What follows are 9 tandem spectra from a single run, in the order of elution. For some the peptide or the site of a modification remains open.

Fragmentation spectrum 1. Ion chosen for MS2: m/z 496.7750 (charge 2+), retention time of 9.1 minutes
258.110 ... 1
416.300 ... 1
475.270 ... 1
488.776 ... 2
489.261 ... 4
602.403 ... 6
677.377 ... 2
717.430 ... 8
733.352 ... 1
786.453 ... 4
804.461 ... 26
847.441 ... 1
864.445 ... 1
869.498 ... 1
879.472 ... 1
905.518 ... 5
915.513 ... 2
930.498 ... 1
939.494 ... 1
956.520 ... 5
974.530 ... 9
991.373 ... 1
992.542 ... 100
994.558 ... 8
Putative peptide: STSDSVRLK (very strong)
Peak annotations: [(416.300, "y3"), (602.403, "y5"), (717.430, "y6"), (804.461, "y7"), (905.518, "y8"), (733.352, "b7"), (786.453, "y7-H2O"), (258.110, "b3-H2O"), (992.542, "prec")]

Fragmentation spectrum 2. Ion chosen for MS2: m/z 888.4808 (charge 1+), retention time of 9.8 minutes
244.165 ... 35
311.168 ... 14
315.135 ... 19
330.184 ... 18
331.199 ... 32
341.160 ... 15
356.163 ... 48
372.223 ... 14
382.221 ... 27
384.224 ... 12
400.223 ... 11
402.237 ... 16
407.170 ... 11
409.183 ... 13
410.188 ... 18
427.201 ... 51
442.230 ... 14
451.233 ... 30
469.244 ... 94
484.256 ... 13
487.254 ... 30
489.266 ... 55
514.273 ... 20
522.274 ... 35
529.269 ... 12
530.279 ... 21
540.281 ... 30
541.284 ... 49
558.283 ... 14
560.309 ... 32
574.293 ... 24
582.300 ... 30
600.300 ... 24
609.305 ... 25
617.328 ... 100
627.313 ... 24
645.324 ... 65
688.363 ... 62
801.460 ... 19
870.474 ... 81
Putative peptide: SIAGASASPK (very strong)
Peak annotations: [(244.165, "y2"), (331.199, "y3"), (402.237, "y4"), (489.266, "y5"), (560.309, "y6"), (617.328, "y7"), (688.363, "y8"), (801.460, "y9"), (400.223, "b5"), (487.254, "b6"), (558.283, "b7"), (645.324, "b8"), (384.224, "y4-H2O"), (600.300, "y7-NH3"), (382.221, "b5-H2O"), (469.244, "b6-H2O"), (540.281, "b7-H2O"), (627.313, "b8-H2O"), (372.223, "a5"), (870.474, "prec-H2O")]

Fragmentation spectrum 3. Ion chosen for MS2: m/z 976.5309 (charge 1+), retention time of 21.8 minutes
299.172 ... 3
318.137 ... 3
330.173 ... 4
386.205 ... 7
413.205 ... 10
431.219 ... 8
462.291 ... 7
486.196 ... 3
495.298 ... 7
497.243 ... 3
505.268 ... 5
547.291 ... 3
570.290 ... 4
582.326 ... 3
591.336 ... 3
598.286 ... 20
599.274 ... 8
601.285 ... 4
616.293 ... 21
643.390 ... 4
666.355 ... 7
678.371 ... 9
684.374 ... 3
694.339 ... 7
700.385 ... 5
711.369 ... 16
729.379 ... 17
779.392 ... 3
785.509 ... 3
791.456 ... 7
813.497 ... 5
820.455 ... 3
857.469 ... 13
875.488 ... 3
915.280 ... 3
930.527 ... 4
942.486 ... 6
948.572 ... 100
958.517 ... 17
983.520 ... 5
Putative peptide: GQISETLKT (very strong)
Peak annotations: [(462.291, "y4"), (591.336, "y5"), (678.371, "y6"), (791.456, "y7"), (299.172, "b3"), (386.205, "b4"), (616.293, "b6"), (729.379, "b7"), (857.469, "b8"), (497.243, "b5-H2O"), (598.286, "b6-H2O"), (599.274, "b6-NH3"), (711.369, "b7-H2O"), (958.517, "prec-H2O"), (431.219, "internal-ISET")]

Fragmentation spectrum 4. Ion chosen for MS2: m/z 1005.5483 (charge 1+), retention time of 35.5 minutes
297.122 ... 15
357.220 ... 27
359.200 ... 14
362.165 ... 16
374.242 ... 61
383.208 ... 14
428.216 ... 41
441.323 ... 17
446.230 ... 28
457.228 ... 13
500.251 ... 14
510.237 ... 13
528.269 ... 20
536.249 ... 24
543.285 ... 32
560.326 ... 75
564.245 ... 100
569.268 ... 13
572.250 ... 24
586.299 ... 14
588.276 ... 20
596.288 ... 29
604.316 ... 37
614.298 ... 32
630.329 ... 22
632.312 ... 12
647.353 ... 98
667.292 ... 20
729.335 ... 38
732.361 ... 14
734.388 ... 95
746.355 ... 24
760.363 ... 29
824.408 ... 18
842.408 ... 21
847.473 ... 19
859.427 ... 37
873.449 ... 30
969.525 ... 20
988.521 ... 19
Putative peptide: GTLSSWNLK (very strong)
Peak annotations: [(374.242, "y3"), (560.326, "y4"), (647.353, "y5"), (734.388, "y6"), (847.473, "y7"), (359.200, "b4"), (446.230, "b5"), (632.312, "b6"), (746.355, "b7"), (859.427, "b8"), (543.285, "y4-NH3"), (630.329, "y5-NH3"), (428.216, "b5-H2O"), (614.298, "b6-H2O"), (729.335, "b7-NH3"), (842.408, "b8-NH3"), (604.316, "a6"), (988.521, "prec-NH3")]

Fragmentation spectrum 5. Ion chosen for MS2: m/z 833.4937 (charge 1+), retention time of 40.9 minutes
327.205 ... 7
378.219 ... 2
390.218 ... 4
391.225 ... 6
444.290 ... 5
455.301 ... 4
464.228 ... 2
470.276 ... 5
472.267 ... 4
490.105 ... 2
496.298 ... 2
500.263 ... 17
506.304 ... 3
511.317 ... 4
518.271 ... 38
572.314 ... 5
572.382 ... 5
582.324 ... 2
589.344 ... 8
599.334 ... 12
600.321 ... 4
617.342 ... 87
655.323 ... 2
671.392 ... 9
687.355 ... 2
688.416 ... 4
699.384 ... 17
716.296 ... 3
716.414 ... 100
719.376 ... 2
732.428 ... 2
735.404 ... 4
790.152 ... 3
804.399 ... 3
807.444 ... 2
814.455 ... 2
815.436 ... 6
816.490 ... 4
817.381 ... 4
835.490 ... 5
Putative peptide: FGGKQVVV (very strong)
Peak annotations: [(444.290, "y4"), (572.382, "y5"), (390.218, "b4"), (518.271, "b5"), (617.342, "b6"), (716.414, "b7"), (500.263, "b5-H2O"), (599.334, "b6-H2O"), (600.321, "b6-NH3"), (699.384, "b7-NH3"), (589.344, "a6"), (688.416, "a7"), (816.490, "prec-NH3"), (327.205, "internal-QVV"), (455.301, "internal-KQVV")]

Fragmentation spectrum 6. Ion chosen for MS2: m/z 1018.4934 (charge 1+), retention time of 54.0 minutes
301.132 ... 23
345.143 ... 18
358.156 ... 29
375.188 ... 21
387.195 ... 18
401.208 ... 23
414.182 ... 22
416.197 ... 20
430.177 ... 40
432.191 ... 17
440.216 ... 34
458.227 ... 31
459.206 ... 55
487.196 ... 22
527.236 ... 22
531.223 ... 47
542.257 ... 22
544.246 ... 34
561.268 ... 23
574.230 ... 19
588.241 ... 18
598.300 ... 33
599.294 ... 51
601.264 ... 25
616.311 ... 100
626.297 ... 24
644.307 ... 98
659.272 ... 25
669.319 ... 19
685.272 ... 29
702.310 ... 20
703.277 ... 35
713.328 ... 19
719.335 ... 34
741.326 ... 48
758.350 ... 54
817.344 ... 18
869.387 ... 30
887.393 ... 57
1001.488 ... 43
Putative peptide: ALDTGWNEL (very strong)
Peak annotations: [(375.188, "y3"), (561.268, "y4"), (719.335, "y6"), (401.208, "b4"), (458.227, "b5"), (644.307, "b6"), (758.350, "b7"), (887.393, "b8"), (544.246, "y4-NH3"), (601.264, "y5-NH3"), (702.310, "y6-NH3"), (817.344, "y7-NH3"), (440.216, "b5-H2O"), (626.297, "b6-H2O"), (741.326, "b7-NH3"), (869.387, "b8-H2O"), (616.311, "a6"), (301.132, "internal-WN"), (358.156, "internal-GWN"), (387.195, "internal-LDTG"), (430.177, "internal-WNE"), (459.206, "internal-TGWN"), (487.196, "internal-GWNE")]

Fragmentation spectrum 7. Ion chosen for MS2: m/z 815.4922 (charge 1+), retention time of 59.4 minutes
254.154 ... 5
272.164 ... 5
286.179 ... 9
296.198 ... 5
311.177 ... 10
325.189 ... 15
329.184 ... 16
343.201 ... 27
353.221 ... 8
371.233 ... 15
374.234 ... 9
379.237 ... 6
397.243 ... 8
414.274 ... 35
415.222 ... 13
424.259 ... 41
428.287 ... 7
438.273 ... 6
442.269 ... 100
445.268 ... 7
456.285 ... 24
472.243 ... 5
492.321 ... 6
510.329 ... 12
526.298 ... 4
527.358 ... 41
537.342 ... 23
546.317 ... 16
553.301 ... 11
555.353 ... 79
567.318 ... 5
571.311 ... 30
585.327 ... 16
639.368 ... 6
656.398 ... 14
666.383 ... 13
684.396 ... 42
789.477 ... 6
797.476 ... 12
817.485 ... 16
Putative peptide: LEKALEL (weak); or LKEAELL (very weak); or VGITAIEL (very weak); or LEKAELL (very weak)
Peak annotations (first sequence): [(374.234, "y3"), (445.268, "y4"), (371.233, "b3"), (442.269, "b4"), (555.353, "b5"), (684.396, "b6"), (424.259, "b4-H2O"), (537.342, "b5-H2O"), (666.383, "b6-H2O"), (414.274, "a4"), (527.358, "a5"), (656.398, "a6"), (797.476, "prec-H2O"), (311.177, "internal-EKA-H2O"), (329.184, "internal-EKA")]

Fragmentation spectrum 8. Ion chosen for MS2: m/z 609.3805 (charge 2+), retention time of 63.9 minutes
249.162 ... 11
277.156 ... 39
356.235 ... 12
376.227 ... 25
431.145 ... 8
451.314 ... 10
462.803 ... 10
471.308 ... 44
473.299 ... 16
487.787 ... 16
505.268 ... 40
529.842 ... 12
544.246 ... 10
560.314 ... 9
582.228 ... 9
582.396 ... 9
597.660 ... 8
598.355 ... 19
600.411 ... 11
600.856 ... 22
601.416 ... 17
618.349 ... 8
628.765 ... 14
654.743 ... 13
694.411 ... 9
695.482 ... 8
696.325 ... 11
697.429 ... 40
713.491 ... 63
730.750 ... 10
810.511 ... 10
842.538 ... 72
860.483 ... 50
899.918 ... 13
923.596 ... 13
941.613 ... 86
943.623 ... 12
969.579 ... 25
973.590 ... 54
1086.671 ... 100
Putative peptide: YLVEINKILL (very strong)
Peak annotations: [(600.411, "y5"), (713.491, "y6"), (842.538, "y7"), (941.613, "y8"), (471.308, "y8++"), (277.156, "b2"), (376.227, "b3"), (505.268, "b4"), (618.349, "b5"), (860.483, "b7"), (973.590, "b8"), (1086.671, "b9"), (923.596, "y8-H2O"), (462.803, "y8-NH3++"), (249.162, "a2"), (600.856, "prec-NH3++"), (356.235, "internal-INK")]

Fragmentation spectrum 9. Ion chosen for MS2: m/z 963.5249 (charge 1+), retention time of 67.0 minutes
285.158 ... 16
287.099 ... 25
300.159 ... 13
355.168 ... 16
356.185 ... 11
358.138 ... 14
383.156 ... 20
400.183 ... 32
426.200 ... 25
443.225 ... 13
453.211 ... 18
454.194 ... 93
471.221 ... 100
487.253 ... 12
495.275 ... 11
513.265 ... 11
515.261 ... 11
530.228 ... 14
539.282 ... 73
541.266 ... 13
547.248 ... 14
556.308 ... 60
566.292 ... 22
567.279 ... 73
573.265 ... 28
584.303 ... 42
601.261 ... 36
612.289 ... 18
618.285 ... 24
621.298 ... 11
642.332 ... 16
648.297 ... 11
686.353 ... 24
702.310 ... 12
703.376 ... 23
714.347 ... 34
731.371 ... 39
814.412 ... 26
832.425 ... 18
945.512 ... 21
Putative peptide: ALDNGLFTL (very strong)
Peak annotations: [(300.159, "b3"), (471.221, "b5"), (584.303, "b6"), (731.371, "b7"), (832.425, "b8"), (453.211, "b5-H2O"), (454.194, "b5-NH3"), (566.292, "b6-H2O"), (567.279, "b6-NH3"), (714.347, "b7-NH3"), (814.412, "b8-H2O"), (443.225, "a5"), (556.308, "a6"), (703.376, "a7"), (945.512, "prec-H2O"), (285.158, "internal-NGL"), (287.099, "internal-DNG"), (400.183, "internal-LDNG")]

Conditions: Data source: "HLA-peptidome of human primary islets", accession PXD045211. Source organism: Homo sapiens. The study asks how interferon-alpha changes the HLA class I peptide repertoire presented by pancreatic beta cells, relevant to type 1 diabetes. This dataset holds the validation arm: HLA-I-bound peptides eluted from untreated primary human islet preparations from two non-diabetic donors, each injected twice. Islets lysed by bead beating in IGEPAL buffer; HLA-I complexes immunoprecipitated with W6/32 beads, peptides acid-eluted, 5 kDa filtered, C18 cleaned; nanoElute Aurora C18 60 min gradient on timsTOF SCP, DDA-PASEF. Sample conditions: material: pancreatic islets; clinical group: non-diabetic donor; treatment: none (untreated); extract: HLA class I-bound peptides (W6/32 immunoprecipitation). The peptides went into the measurement without being digested by a protease. Source instrument: timsTOF SCP.